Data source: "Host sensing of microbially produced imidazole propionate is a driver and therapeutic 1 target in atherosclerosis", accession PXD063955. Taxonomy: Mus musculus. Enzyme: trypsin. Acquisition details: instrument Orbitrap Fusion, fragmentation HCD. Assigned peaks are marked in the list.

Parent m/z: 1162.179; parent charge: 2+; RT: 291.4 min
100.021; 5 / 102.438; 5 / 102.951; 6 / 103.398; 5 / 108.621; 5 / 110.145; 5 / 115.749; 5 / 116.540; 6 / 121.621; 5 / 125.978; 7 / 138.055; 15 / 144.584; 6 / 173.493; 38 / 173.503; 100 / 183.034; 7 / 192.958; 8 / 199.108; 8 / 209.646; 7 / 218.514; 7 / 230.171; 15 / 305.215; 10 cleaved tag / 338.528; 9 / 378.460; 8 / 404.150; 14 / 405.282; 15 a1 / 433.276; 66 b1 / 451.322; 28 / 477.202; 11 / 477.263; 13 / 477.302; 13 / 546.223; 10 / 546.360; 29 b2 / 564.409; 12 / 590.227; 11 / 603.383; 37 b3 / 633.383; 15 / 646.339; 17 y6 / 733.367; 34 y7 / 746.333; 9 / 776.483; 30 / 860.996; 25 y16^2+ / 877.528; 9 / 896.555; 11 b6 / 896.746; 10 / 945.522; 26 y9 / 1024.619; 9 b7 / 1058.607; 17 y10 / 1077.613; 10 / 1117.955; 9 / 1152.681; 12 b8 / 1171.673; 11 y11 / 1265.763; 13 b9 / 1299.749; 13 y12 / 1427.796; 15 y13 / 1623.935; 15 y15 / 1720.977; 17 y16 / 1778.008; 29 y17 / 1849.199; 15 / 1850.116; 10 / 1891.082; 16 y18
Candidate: [+304.2071]-QLGPPVQQIILVSPMGVSR, probability 99%
Modified residues: a TMTpro tag on the N-terminus; Monoisotopic mass: 2322.3418 Da; Matched intensity: 46%; Source protein: General vesicular transport factor p115 (Uso1, Q9Z1Z0); Protein positions: 152-170; Taxon: Mus musculus; Neutral mass: 2322.343 Da; Order not shown by the fragments: P5-V6, L11-V12, P14-R19